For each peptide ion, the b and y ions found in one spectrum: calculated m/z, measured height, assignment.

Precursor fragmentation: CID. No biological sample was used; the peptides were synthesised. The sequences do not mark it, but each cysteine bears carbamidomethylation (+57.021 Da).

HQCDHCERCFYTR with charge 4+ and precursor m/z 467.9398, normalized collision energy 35
175.119 -> I=48 = y1
213.581 -> I=5 = b3++
220.119 -> I=11 = y3++
266.125 -> I=62 = b2
271.095 -> I=12 = b4++
276.167 -> I=57 = y2
280.095 -> I=11 = b6+++
301.482 -> I=9 = y6+++
323.110 -> I=6 = b7+++
339.624 -> I=136 = b5++
373.668 -> I=19 = y5++
375.143 -> I=55 = b8+++
397.839 -> I=43 = y8+++
419.640 -> I=77 = b6++
426.155 -> I=30 = b3
428.487 -> I=57 = b9+++
439.230 -> I=172 = y3
443.526 -> I=504 = y9+++
451.719 -> I=154 = y6++
477.510 -> I=23 = b10+++
481.868 -> I=29 = y10+++
484.161 -> I=29 = b7++
516.240 -> I=171 = y7++
541.182 -> I=201 = b4
562.211 -> I=38 = b8++
565.547 -> I=24 = b12+++
577.898 -> I=110 = y12+++
586.298 -> I=64 = y4
596.255 -> I=1000 = y8++
642.227 -> I=19 = b9++
664.785 -> I=156 = y9++
678.241 -> I=30 = b5
715.761 -> I=37 = b10++
722.298 -> I=35 = y10++
746.329 -> I=39 = y5
797.293 -> I=13 = b11++
802.314 -> I=15 = y11++
838.272 -> I=14 = b6
847.816 -> I=1 = b12++
866.343 -> I=1 = y12++
902.430 -> I=1 = y6
967.315 -> I=1 = b7
1123.416 -> I=1 = b8

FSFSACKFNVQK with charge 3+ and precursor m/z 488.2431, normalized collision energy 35
147.113 -> I=4 = y1
235.108 -> I=111 = b2
275.171 -> I=6 = y2
318.179 -> I=8 = y5++
374.240 -> I=93 = y3
382.176 -> I=22 = b3
382.227 -> I=22 = y6++
414.689 -> I=8 = b7++
462.242 -> I=30 = y7++
469.208 -> I=130 = b4
488.223 -> I=1 = b8++
488.283 -> I=1 = y4
497.761 -> I=46 = y8++
540.245 -> I=7 = b5
541.277 -> I=202 = y9++
545.245 -> I=13 = b9++
594.779 -> I=7 = b10++
614.811 -> I=1000 = y10++
635.351 -> I=19 = y5
658.327 -> I=392 = y11++
658.808 -> I=392 = b11++
700.276 -> I=6 = b6
763.446 -> I=6 = y6
828.371 -> I=12 = b7
923.477 -> I=2 = y7
975.439 -> I=1 = b8
994.514 -> I=1 = y8
1188.551 -> I=1 = b10

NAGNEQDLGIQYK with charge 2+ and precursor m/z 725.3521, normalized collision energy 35
243.109 -> I=33 = b3
310.176 -> I=221 = y2
357.152 -> I=59 = b4
438.235 -> I=489 = y3
486.194 -> I=159 = b5
547.280 -> I=28 = y9++
551.319 -> I=208 = y4
604.301 -> I=16 = y10++
608.340 -> I=1000 = y5
614.253 -> I=56 = b6
632.812 -> I=305 = y11++
668.331 -> I=259 = y12++
721.424 -> I=2 = y6
729.280 -> I=10 = b7
836.451 -> I=407 = y7
842.364 -> I=125 = b8
899.385 -> I=39 = b9
964.510 -> I=361 = y8
1012.469 -> I=236 = b10
1093.552 -> I=261 = y9
1140.528 -> I=171 = b11
1207.595 -> I=194 = y10
1264.617 -> I=315 = y11
1303.591 -> I=91 = b12

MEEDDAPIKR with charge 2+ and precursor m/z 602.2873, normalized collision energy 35
175.119 -> I=31 = y1
261.090 -> I=177 = b2
292.698 -> I=50 = y5++
303.214 -> I=40 = y2
350.211 -> I=33 = y6++
390.133 -> I=89 = b3
407.725 -> I=83 = y7++
416.298 -> I=41 = y3
472.246 -> I=479 = y8++
505.160 -> I=114 = b4
513.351 -> I=340 = y4
536.767 -> I=189 = y9++
584.388 -> I=1000 = y5
620.187 -> I=150 = b5
691.224 -> I=64 = b6
699.415 -> I=264 = y6
788.277 -> I=28 = b7
814.442 -> I=274 = y7
901.361 -> I=40 = b8
943.484 -> I=366 = y8
1029.456 -> I=74 = b9
1072.527 -> I=61 = y9

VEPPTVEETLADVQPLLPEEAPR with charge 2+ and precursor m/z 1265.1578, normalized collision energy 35
423.224 -> I=2 = b4
472.251 -> I=49 = y4
524.271 -> I=29 = b5
601.294 -> I=6 = y5
623.340 -> I=23 = b6
682.364 -> I=8 = y12++
698.347 -> I=1000 = y6
717.883 -> I=6 = y13++
752.383 -> I=26 = b7
811.431 -> I=164 = y7
881.425 -> I=28 = b8
889.470 -> I=5 = y16++
924.515 -> I=38 = y8
982.473 -> I=47 = b9
1003.526 -> I=5 = y18++
1021.568 -> I=884 = y9
1095.557 -> I=126 = b10
1102.576 -> I=6 = y20++
1149.626 -> I=349 = y10
1151.102 -> I=539 = y21++
1166.594 -> I=138 = b11
1215.624 -> I=1 = y22++
1248.695 -> I=206 = y11
1281.621 -> I=177 = b12
1363.722 -> I=256 = y12
1380.689 -> I=260 = b13
1434.759 -> I=151 = y13
1508.748 -> I=300 = b14
1547.843 -> I=34 = y14
1605.801 -> I=51 = b15
1648.891 -> I=32 = y15
1718.885 -> I=27 = b16
1777.933 -> I=14 = y16
1831.969 -> I=192 = b17
1906.976 -> I=19 = y17
1929.021 -> I=2 = b18

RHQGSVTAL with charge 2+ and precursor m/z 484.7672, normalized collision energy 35
203.139 -> I=113 = y2
240.127 -> I=7 = b4++
283.643 -> I=21 = b5++
294.167 -> I=150 = b2
304.187 -> I=142 = y3
333.178 -> I=103 = b6++
383.701 -> I=603 = b7++
403.255 -> I=33 = y4
406.717 -> I=50 = y8++
419.220 -> I=1000 = b8++
422.226 -> I=96 = b3
479.247 -> I=23 = b4
490.287 -> I=2 = y5
547.309 -> I=26 = y6
566.279 -> I=64 = b5
665.348 -> I=415 = b6
675.367 -> I=90 = y7
766.395 -> I=204 = b7
812.426 -> I=4 = y8
837.433 -> I=78 = b8

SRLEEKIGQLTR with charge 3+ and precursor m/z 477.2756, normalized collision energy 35
175.119 -> I=30 = y1
179.116 -> I=1 = b3++
195.129 -> I=5 = y3++
244.140 -> I=41 = b2
259.158 -> I=16 = y4++
276.167 -> I=50 = y2
287.669 -> I=2 = y5++
308.158 -> I=2 = b5++
344.211 -> I=63 = y6++
357.224 -> I=33 = b3
372.206 -> I=40 = b6++
389.251 -> I=141 = y3
408.259 -> I=42 = y7++
428.748 -> I=336 = b7++
457.259 -> I=67 = b8++
472.780 -> I=1 = y8++
486.267 -> I=215 = b4
517.309 -> I=136 = y4
521.288 -> I=16 = b9++
537.301 -> I=7 = y9++
574.331 -> I=1000 = y5
577.830 -> I=10 = b10++
593.843 -> I=49 = y10++
615.310 -> I=277 = b5
628.354 -> I=10 = b11++
687.415 -> I=261 = y6
743.405 -> I=316 = b6
815.510 -> I=5 = y7
856.489 -> I=5 = b7
913.510 -> I=2 = b8
944.552 -> I=2 = y8
1041.569 -> I=1 = b9
1073.595 -> I=1 = y9
1154.653 -> I=1 = b10
1186.679 -> I=1 = y10

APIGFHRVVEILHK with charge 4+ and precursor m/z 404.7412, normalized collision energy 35
133.090 -> I=1 = y3+++
142.589 -> I=6 = y2++
147.113 -> I=12 = y1
169.097 -> I=41 = b2
199.132 -> I=37 = y3++
246.822 -> I=13 = y6+++
255.674 -> I=61 = y4++
260.482 -> I=5 = b7+++
282.181 -> I=14 = b3
284.172 -> I=20 = y2
293.505 -> I=8 = b8+++
312.169 -> I=12 = b6++
320.195 -> I=10 = y5++
326.527 -> I=23 = b9+++
339.203 -> I=10 = b4
369.542 -> I=86 = b10+++
369.729 -> I=86 = y6++
377.565 -> I=37 = y9+++
390.219 -> I=59 = b7++
397.256 -> I=30 = y3
419.263 -> I=4 = y7++
426.587 -> I=14 = y10+++
439.753 -> I=71 = b8++
445.595 -> I=193 = y11+++
483.289 -> I=595 = y12+++
486.271 -> I=27 = b5
489.288 -> I=16 = b9++
490.617 -> I=80 = b13+++
515.640 -> I=1000 = y13+++
553.809 -> I=120 = b10++
565.843 -> I=20 = y9++
610.351 -> I=44 = b11++
623.330 -> I=3 = b6
639.378 -> I=10 = y10++
639.382 -> I=10 = y5
666.893 -> I=39 = b12++
667.888 -> I=99 = y11++
724.430 -> I=5 = y12++
738.451 -> I=5 = y6
779.431 -> I=1 = b7
878.500 -> I=1 = b8

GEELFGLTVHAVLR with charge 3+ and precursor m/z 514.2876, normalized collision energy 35
175.119 -> I=7 = y1
187.071 -> I=107 = b2
194.139 -> I=1 = y3++
288.203 -> I=17 = y2
298.187 -> I=35 = y5++
316.114 -> I=71 = b3
347.722 -> I=16 = y6++
387.271 -> I=14 = y3
398.245 -> I=151 = y7++
429.198 -> I=101 = b4
454.787 -> I=55 = y8++
458.309 -> I=26 = y4
483.298 -> I=448 = y9++
542.277 -> I=17 = b10++
556.832 -> I=636 = y10++
576.266 -> I=84 = b5
595.367 -> I=12 = y5
613.374 -> I=417 = y11++
627.330 -> I=15 = b12++
633.288 -> I=16 = b6
677.896 -> I=1000 = y12++
683.872 -> I=4 = b13++
694.436 -> I=4 = y6
742.417 -> I=5 = y13++
746.372 -> I=29 = b7
795.484 -> I=4 = y7
847.420 -> I=5 = b8
908.568 -> I=1 = y8
946.488 -> I=2 = b9
965.589 -> I=1 = y9
1112.657 -> I=1 = y10
1154.584 -> I=1 = b11

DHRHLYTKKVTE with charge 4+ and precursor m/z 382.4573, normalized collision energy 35
127.050 -> I=2 = b2++
137.070 -> I=3 = b3+++
148.060 -> I=61 = y1
182.756 -> I=3 = b4+++
202.127 -> I=3 = y5+++
205.101 -> I=5 = b3++
235.810 -> I=1 = y6+++
249.108 -> I=12 = y2
253.093 -> I=14 = b2
273.630 -> I=9 = b4++
290.164 -> I=10 = y7+++
302.687 -> I=14 = y5++
327.859 -> I=19 = y8+++
330.172 -> I=11 = b5++
351.186 -> I=28 = b8+++
373.545 -> I=1000 = y9+++
393.884 -> I=8 = b9+++
409.194 -> I=5 = b3
425.579 -> I=25 = y10+++
434.742 -> I=4 = y7++
460.590 -> I=138 = b11+++
462.228 -> I=38 = b7++
471.265 -> I=17 = y11+++
476.271 -> I=26 = y4
491.284 -> I=34 = y8++
546.253 -> I=5 = b4
559.814 -> I=9 = y9++
590.323 -> I=10 = b9++
604.366 -> I=6 = y5
659.337 -> I=5 = b5
705.414 -> I=2 = y6
706.394 -> I=4 = y11++
923.448 -> I=1 = b7

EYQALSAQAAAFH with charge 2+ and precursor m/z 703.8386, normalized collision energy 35
293.113 -> I=8 = b2
303.145 -> I=76 = y2
322.661 -> I=1 = y6++
358.180 -> I=1 = y7++
374.182 -> I=498 = y3
401.696 -> I=1 = y8++
421.172 -> I=50 = b3
445.219 -> I=185 = y4
458.238 -> I=3 = y9++
492.209 -> I=79 = b4
516.257 -> I=216 = y5
557.786 -> I=125 = y11++
605.293 -> I=352 = b5
639.317 -> I=13 = y12++
644.315 -> I=185 = y6
692.325 -> I=124 = b6
715.352 -> I=317 = y7
763.362 -> I=50 = b7
802.384 -> I=1000 = y8
891.421 -> I=77 = b8
915.468 -> I=280 = y9
962.458 -> I=133 = b9
986.505 -> I=216 = y10
1033.495 -> I=512 = b10
1104.532 -> I=56 = b11
1114.564 -> I=33 = y11
1251.600 -> I=29 = b12

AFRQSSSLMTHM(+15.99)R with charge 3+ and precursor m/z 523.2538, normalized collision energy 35
175.119 -> I=239 = y1
188.111 -> I=6 = b3++
219.113 -> I=45 = b2
230.110 -> I=129 = y3++
252.140 -> I=45 = b4++
280.634 -> I=122 = y4++
322.154 -> I=205 = y2
339.172 -> I=68 = b6++
346.154 -> I=203 = y5++
375.214 -> I=187 = b3
382.688 -> I=95 = b7++
402.696 -> I=330 = y6++
439.230 -> I=377 = b8++
446.212 -> I=315 = y7++
459.213 -> I=822 = y3
489.728 -> I=316 = y8++
503.272 -> I=561 = b4
504.750 -> I=630 = b9++
533.244 -> I=105 = y9++
555.274 -> I=130 = b10++
560.261 -> I=1000 = y4
590.305 -> I=163 = b5
597.274 -> I=86 = y10++
623.803 -> I=244 = b11++
675.324 -> I=214 = y11++
677.337 -> I=365 = b6
691.301 -> I=923 = y5
697.321 -> I=124 = b12++
764.369 -> I=426 = b7
804.385 -> I=138 = y6
877.453 -> I=604 = b8
891.418 -> I=62 = y7
978.450 -> I=5 = y8
1008.493 -> I=154 = b9
1065.482 -> I=20 = y9
1109.541 -> I=45 = b10
1193.540 -> I=6 = y10
1246.600 -> I=4 = b11

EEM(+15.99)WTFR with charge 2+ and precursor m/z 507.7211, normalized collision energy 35
175.119 -> I=140 = y1
259.092 -> I=25 = b2
305.161 -> I=6 = y4++
322.187 -> I=690 = y2
378.679 -> I=307 = y5++
406.128 -> I=28 = b3
423.235 -> I=1000 = y3
443.200 -> I=14 = y6++
592.207 -> I=18 = b4
609.314 -> I=751 = y4
693.255 -> I=10 = b5
756.350 -> I=86 = y5
840.323 -> I=8 = b6
885.392 -> I=5 = y6